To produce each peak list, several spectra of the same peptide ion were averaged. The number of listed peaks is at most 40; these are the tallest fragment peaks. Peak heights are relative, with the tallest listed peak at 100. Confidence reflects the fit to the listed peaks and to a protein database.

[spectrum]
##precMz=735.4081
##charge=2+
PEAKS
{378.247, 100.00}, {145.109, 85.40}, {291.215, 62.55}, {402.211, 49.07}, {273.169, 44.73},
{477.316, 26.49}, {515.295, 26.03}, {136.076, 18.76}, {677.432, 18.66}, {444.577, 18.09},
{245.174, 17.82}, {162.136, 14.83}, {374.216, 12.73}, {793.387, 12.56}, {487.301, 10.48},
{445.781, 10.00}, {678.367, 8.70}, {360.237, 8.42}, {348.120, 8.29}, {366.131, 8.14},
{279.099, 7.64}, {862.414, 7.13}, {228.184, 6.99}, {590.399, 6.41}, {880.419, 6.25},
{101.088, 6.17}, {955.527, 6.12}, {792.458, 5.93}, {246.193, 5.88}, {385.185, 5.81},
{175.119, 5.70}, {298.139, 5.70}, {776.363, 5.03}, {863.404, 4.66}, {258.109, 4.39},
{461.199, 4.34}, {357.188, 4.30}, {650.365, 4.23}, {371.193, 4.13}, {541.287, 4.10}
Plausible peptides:
  [iTRAQ4plex]-QELYDSLVSK[iTRAQ4plex] (0.99)
PTMs: an iTRAQ 4-plex tag on the N-terminus and an iTRAQ 4-plex tag on K10; Calculated monoisotopic mass: 1468.8017 Da; Intensity explained: 84%; Backbone bonds with an ion: 9 of 9; Protein's organism: Arabidopsis thaliana
Fragment annotation: 378.247 is y2; 145.109 is intact tag; 291.215 is y1; 402.211 is b2; 273.169 is b1; 477.316 is y3; 515.295 is b3; 136.076 is imm(Y); 677.432 is y5; 245.174 is a1; 374.216 is a2; 793.387 is b5; 487.301 is a3; 360.237 is y2-H2O; 348.120 is internal YDS-H2O; 366.131 is internal YDS; 279.099 is internal YD; 862.414 is b6-H2O; 590.399 is y4; 880.419 is b6; 955.527 is y7; 792.458 is y6; 385.185 is b2-NH3; 776.363 is b5-NH3; 863.404 is b6-H2O M+1

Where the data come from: The sample was prepared from Arabidopsis thaliana. Fragmentation mode: HCD.